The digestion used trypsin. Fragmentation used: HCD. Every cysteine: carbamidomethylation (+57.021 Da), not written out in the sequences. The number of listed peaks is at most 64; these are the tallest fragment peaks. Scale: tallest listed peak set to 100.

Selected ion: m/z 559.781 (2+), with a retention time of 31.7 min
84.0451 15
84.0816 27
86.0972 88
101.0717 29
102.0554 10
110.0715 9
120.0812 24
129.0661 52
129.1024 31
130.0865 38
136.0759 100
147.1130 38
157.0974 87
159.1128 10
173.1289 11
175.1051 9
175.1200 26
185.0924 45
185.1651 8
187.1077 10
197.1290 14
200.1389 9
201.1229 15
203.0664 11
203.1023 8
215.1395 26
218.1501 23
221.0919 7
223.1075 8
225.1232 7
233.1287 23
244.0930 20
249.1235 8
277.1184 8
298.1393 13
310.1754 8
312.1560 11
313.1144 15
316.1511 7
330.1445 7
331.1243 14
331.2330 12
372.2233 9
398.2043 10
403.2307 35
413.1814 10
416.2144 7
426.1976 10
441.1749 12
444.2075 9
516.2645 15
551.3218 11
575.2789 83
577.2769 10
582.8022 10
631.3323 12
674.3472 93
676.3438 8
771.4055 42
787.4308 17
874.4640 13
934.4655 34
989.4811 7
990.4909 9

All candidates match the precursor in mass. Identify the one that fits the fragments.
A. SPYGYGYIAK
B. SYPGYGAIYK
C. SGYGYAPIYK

Candidate A, SPYGYGYIAK. Matching b and y ions: 8 for A, 5 for B and 3 for C.

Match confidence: 98%
Peak annotations: 147.1130 = y1 | 218.1501 = y2 | 331.2330 = y3 | 551.3218 = y5 | 771.4055 = y7 | 934.4655 = y8 | 516.2645 = y9^2 | 185.0924 = b2 | 129.1024 = y1-H2O | 130.0865 = y1-NH3 | 200.1389 = y2-H2O | 201.1229 = y2-NH3 | 330.1445 = b3-H2O | 157.0974 = a2 | 441.1749 = int(YGYG) | 84.0816 = imm K-NH3 | 86.0972 = imm L/I | 136.0759 = imm Y